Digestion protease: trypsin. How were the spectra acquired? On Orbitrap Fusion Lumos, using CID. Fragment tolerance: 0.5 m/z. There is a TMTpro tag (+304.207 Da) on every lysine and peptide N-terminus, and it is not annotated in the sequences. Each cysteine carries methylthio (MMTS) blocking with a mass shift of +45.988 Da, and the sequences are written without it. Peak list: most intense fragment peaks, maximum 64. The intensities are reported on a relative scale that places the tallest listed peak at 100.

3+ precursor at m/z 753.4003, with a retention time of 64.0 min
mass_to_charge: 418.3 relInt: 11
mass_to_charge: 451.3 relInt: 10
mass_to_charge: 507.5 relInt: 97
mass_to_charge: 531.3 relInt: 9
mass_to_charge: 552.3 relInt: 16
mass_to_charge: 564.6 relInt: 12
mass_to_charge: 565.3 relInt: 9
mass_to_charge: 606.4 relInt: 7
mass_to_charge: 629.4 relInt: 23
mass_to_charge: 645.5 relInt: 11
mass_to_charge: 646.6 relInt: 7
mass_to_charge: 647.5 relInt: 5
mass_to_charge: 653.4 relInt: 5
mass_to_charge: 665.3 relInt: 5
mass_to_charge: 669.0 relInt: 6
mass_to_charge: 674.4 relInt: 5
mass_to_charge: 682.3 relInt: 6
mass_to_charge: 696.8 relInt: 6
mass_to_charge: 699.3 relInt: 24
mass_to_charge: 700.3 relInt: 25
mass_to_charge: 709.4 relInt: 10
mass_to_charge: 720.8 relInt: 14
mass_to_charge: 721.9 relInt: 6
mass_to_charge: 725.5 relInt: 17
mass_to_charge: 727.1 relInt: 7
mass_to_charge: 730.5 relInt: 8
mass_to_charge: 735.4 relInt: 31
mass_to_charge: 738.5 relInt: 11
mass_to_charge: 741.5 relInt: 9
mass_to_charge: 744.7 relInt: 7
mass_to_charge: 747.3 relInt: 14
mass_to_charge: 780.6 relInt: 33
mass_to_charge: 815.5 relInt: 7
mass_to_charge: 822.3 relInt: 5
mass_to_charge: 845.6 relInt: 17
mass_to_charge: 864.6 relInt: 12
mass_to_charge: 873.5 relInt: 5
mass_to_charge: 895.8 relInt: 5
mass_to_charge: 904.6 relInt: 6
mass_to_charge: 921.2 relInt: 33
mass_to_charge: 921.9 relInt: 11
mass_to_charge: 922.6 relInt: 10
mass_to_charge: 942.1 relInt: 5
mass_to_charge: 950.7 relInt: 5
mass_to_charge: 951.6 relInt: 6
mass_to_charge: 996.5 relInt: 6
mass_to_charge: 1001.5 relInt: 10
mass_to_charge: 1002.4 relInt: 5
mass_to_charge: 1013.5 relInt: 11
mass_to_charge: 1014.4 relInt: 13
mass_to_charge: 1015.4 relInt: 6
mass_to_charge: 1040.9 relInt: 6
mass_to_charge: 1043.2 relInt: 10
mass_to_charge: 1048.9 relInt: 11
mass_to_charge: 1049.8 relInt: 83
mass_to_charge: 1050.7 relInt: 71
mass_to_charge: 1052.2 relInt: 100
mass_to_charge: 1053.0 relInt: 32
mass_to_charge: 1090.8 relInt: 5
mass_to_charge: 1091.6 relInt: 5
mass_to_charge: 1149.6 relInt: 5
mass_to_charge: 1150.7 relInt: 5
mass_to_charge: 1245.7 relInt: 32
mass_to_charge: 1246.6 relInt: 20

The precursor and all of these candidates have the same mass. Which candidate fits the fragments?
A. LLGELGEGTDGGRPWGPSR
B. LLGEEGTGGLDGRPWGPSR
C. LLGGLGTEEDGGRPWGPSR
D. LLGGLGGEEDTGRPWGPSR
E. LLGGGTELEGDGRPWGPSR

D; LLGGLGGEEDTGRPWGPSR.

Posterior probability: 99%
Fragment ions: 699.3: y6, 1013.5: y9, 507.5: y9^2, 564.6: y10^2, 629.4: y11^2, 864.6: y17^2, 921.2: y18^2, 418.3: b1, 531.3: b2, 645.5: b4, 815.5: b6, 1001.5: b8, 1245.7: b10, 780.6: b13^2, 950.7: b16^2, 682.3: y6-NH3, 730.5: a5, 1002.4: b8 isotope, 1246.6: b10 isotope